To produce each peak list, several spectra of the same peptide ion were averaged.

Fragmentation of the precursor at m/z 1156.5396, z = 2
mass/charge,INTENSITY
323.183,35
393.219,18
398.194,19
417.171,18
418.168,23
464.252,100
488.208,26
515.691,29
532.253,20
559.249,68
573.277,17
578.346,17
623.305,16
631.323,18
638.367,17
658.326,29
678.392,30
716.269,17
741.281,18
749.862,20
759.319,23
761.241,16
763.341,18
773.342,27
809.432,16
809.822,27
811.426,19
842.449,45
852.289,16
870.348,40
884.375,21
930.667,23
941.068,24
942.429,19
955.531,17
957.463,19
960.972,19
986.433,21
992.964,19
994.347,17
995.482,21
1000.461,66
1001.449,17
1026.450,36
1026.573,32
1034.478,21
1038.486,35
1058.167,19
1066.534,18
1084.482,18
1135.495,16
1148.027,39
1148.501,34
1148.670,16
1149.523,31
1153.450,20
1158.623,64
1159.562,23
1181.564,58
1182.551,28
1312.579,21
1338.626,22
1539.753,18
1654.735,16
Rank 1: MLDGAAVDNLMDC(cam)VETIAAFR
Assignment confidence: high
Not ruled out: n/a
PTMs: carbamidomethylation on C13; Formula: C97H158N26O33S3; Calculated monoisotopic mass: 2311.0647 Da; Matched intensity: 39%; Cleavages seen: 12 of 20
Assignments:
- 393.219: y3
- 417.171: b4
- 464.252: y4
- 488.208: b5
- 559.249: b6
- 658.326: b7
- 678.392: y6
- 773.342: b8
- 870.348: b9-NH3
- 1000.461: b10
- 1001.449: b10+i
- 1034.478: y19(2+)
- 1066.534: y9
- 1148.027: precursor-NH3(2+)
- 1181.564: y10
- 1182.551: y10+i
- 1312.579: y11
- 1539.753: y13
- 1654.735: y14

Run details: Source species: Zea mays. Fragmented using CID.